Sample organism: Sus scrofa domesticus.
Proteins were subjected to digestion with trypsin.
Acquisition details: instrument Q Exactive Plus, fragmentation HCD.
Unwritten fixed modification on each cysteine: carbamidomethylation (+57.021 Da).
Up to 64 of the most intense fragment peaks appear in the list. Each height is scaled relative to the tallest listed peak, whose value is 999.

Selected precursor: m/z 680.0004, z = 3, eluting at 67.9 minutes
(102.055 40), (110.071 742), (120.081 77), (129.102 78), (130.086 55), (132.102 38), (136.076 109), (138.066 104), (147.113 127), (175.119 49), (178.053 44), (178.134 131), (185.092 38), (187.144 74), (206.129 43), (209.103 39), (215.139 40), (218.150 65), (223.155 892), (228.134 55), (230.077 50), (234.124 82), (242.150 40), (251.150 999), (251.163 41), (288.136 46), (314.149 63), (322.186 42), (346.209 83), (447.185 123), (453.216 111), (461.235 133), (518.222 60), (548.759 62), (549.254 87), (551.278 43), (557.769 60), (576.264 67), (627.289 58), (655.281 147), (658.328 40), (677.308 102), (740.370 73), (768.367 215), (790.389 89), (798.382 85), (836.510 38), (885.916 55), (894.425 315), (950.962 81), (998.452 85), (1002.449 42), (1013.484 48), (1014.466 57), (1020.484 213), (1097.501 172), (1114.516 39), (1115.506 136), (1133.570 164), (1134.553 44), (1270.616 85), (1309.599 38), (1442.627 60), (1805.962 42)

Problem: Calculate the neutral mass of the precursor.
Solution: It is 2036.979 Da, since (m/z − 1.00728) × 3 gives that value.

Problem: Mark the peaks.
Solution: 147.113: y(1)+ +K | 218.150: y(2)+ +A | 346.209: y(3)+ +Q | 461.235: y(4)+ +D | 576.264: y(5)+ +D | 677.308: y(6)+ +T | 790.389: y(7)+ +L | 1020.484: y(9)+ +TE | 1133.570: y(10)+ +L | 1270.616: y(11)+ +H | 894.425: y(16)++ | 950.962: y(17)++ +L | 251.150: b(2)+ +HL | 768.367: b(7)+ | 453.216: b(8)++ +H | 129.102: y(1)-H2O+ | 130.086: y(1)-NH3+ | 885.916: y(16)-NH3++ | 551.278: b(10)-H2O++ | 223.155: a(2)+ | 740.370: a(7)+ | 185.092: PS internal | 187.144: LT-CO internal | 209.103: AH internal | 215.139: LT internal | 322.186: AHL internal | 447.185: PSFD internal | 518.222: PSFDA internal | 655.281: PSFDAH internal | 102.055: Imm-E | 110.071: Imm-H | 120.081: Imm-F

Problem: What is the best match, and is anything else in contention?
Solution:
- HLPSFDAHLTELTDDQAK 0.99

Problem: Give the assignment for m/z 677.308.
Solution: The ion y(6)+ gives the peak at m/z 677.308; it corresponds to the last 6 residues (TDDQAK), charge 1+.